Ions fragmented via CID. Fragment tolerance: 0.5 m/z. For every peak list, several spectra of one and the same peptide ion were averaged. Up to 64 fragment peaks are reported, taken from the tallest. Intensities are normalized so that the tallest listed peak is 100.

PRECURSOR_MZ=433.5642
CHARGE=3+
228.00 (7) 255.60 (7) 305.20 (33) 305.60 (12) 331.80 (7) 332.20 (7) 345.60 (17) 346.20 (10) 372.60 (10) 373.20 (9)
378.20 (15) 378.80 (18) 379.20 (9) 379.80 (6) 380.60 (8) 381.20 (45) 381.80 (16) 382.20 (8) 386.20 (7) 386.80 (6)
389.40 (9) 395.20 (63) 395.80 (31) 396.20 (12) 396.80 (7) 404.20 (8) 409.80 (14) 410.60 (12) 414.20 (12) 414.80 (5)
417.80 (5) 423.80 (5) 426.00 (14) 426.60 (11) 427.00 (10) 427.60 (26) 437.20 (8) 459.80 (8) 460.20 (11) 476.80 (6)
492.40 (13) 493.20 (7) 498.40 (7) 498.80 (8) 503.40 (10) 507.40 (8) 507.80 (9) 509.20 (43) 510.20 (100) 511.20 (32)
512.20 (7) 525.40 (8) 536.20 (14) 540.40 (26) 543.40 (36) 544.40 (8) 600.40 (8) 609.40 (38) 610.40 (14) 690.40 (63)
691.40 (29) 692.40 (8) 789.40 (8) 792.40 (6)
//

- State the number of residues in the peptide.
  10 amino acid residues.

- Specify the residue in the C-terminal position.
  K, lysine.

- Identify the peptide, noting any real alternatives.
  KVWEFVESFK (0.99)

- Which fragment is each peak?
  y4^2 at 255.60, y5^2 at 305.20, b5^2 at 345.60, y6^2 at 378.80, y3 at 381.20, b6^2 at 395.20, b3 at 414.20, parent-H2O^3 at 427.60, b7^2 at 459.80, b8^2 at 503.40, y4 at 510.20, y4 13C at 511.20, y8^2 at 536.20, b4 at 543.40, b4 13C at 544.40, y5 at 609.40, y5 13C at 610.40, b5 at 690.40, b5 13C at 691.40, b6 at 789.40

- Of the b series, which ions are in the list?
  b3, b4, b5, b6, b7 and b8.

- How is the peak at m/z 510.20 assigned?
  The signal at m/z 510.20 corresponds to y4, namely the last 4 residues (ESFK), charge 1+.

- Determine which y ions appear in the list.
  y3, y4, y5, y6 and y8.